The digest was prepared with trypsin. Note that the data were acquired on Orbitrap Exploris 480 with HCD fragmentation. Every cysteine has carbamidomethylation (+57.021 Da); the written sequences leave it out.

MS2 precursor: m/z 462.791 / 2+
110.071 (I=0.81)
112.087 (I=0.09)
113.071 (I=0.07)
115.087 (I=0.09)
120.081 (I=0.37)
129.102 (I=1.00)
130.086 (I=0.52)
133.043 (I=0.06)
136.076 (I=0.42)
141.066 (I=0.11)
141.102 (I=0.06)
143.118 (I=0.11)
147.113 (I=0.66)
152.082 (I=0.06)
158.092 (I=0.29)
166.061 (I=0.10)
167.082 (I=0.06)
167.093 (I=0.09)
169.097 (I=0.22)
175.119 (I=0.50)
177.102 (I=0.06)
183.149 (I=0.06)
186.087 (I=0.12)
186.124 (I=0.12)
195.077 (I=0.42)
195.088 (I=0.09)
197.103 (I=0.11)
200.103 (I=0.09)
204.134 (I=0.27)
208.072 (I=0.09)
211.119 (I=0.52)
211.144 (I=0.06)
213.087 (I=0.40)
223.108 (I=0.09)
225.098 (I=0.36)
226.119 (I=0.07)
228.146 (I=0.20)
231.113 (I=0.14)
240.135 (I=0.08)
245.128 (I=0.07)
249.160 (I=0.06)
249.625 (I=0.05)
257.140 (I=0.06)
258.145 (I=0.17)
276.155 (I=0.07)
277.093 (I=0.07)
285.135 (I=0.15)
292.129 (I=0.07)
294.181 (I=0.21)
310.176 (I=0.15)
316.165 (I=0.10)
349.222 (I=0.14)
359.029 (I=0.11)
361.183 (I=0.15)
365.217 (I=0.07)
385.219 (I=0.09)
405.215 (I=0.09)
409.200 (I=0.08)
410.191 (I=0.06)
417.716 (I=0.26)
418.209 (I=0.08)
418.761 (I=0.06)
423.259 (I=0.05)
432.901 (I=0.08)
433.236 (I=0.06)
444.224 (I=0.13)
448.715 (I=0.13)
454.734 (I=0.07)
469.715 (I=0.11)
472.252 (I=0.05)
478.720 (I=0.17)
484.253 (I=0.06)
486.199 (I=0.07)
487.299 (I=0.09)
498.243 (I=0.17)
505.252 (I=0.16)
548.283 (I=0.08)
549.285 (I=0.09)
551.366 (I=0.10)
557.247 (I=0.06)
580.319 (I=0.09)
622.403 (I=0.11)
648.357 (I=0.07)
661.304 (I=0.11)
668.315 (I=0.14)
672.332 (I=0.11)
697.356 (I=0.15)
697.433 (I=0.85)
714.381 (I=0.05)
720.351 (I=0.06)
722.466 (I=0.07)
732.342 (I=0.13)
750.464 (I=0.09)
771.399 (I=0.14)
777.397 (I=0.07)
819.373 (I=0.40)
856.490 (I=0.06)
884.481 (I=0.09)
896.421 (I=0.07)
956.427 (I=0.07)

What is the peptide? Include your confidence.
ARPLIAQR
Estimated probability: 0.95

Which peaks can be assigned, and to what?
112.087 Imm-R-NH3, 158.092 y1-NH3, 175.119 y1, 211.119 b2-NH3, 228.146 b2, 349.222 y6++, 418.761 y7-NH3++, 487.299 y4, 551.366 b5, 622.403 b6, 697.433 y6, 722.466 a7, 750.464 b7